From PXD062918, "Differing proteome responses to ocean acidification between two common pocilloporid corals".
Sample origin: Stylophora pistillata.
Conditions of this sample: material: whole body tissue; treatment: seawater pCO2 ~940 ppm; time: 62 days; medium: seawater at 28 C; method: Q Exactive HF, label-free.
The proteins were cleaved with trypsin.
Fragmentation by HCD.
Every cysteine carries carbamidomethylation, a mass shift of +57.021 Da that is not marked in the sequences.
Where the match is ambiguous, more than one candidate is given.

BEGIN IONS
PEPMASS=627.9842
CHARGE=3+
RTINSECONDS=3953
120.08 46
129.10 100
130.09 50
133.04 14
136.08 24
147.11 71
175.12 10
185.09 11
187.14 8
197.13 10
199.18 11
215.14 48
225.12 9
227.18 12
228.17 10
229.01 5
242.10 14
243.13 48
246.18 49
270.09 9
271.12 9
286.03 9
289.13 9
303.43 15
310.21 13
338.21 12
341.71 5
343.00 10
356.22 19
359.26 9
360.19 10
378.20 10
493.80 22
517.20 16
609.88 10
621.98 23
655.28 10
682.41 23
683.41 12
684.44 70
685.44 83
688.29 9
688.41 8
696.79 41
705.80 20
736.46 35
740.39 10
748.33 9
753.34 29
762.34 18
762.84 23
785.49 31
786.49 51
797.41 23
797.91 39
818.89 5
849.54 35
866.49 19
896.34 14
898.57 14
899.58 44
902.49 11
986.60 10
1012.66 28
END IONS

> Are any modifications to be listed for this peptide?
None to report.

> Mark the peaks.
147.11: y1 +K
246.18: y2 +V
359.26: y3 +I
736.46: y6 +YTL
849.54: y7 +L
986.60: y8 +H
493.80: y8++
797.41: y13++
289.13: b2 +CK
896.34: b7
517.20: b8++ +H
655.28: b10++ +LY
705.80: b11++ +T
762.34: b12++ +L
818.89: b13++ +I
129.10: y1-H2O
130.09: y1-NH3
228.17: y2-H2O
271.12: b2-H2O
696.79: b11-H2O++
753.34: b12-H2O++
133.04: a1
621.98: prec-H2O+++
360.19: internal LYT-H2O
378.20: internal LYT
120.08: immonium F
136.08: immonium Y
762.84: b12++ 13C
797.91: y13++ 13C

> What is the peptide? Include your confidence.
  CKDDEFTHLYTLIVK - confident
Further peaks fit a co-eluting peptide: ELLLTPVIISR [z=2] - y1 175.12, b2 243.13, b3 356.22, y6 684.44, y7 785.49, y8 898.57